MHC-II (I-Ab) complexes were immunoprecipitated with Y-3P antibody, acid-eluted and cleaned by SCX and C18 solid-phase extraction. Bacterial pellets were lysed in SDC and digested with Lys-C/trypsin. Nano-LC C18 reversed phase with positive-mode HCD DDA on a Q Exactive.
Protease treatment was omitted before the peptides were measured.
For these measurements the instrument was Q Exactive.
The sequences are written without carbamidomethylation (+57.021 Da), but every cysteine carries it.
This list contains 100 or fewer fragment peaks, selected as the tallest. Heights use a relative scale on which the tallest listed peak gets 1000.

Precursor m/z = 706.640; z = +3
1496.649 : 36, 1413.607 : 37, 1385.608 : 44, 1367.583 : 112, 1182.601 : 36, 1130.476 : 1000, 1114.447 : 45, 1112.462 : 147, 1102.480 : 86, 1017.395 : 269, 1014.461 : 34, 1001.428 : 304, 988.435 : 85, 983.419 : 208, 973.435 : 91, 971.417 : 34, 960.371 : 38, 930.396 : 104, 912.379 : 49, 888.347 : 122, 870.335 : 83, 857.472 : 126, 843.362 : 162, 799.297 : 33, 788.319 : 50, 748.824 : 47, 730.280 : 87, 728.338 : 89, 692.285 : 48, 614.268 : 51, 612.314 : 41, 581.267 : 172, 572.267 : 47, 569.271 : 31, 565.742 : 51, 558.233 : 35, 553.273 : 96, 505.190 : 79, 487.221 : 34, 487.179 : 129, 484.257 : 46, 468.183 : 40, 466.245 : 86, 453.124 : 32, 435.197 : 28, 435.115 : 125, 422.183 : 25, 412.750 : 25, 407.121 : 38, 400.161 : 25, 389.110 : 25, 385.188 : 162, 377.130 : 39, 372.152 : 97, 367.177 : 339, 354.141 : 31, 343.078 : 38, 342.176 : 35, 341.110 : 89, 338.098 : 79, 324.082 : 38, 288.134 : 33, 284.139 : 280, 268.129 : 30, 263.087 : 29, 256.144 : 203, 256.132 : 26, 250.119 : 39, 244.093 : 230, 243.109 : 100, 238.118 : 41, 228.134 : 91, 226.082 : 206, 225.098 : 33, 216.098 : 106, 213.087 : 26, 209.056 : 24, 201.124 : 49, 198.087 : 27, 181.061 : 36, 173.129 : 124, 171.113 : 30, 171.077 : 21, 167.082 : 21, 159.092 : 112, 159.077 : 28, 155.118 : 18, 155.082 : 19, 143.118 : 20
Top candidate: IGGDTHFDSAEPWTVQNED
Confidence: almost certain
Mods: none; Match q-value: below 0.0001; Protein: Matrix metalloproteinase-14 (Mmp14, P53690); Protein's organism: Mus musculus; Precursor neutral mass: 2116.898 Da; Stretches of unproven order: I1-G2, D4-H6, T14-V15, E18-D19
Ions assigned:
m/z 143.118: a2
m/z 159.077: internal SA
m/z 159.092: imm. W
m/z 171.113: b2
m/z 173.129: internal TV-CO
m/z 201.124: internal TV
m/z 216.098: internal NE-CO
m/z 226.082: internal NE-H2O
m/z 228.134: b3
m/z 243.109: internal QN
m/z 244.093: internal NE
m/z 256.144: internal PW-CO
m/z 263.087: y2
m/z 284.139: internal PW
m/z 288.134: internal WT
m/z 342.176: internal VQN
m/z 354.141: internal DTH
m/z 367.177: internal PWT-H2O
m/z 372.152: internal QNE
m/z 377.130: y3
m/z 385.188: internal PWT
m/z 400.161: internal HFD
m/z 422.183: b8++
m/z 484.257: internal PWTV
m/z 487.179: y4-H2O
m/z 505.190: y4
m/z 553.273: a6
m/z 565.742: b11++
m/z 581.267: b6
m/z 612.314: internal PWTVQ
m/z 614.268: b12++
m/z 728.338: b7
m/z 748.824: b14-H2O++
m/z 843.362: b8
m/z 912.379: b9-H2O
m/z 930.396: b9
m/z 971.417: y8-NH3
m/z 973.435: a10
m/z 983.419: b10-H2O
m/z 988.435: y8
m/z 1001.428: b10
m/z 1102.480: a11
m/z 1112.462: b11-H2O
m/z 1130.476: b11
m/z 1385.608: a13
m/z 1413.607: b13
m/z 1496.649: b14-H2O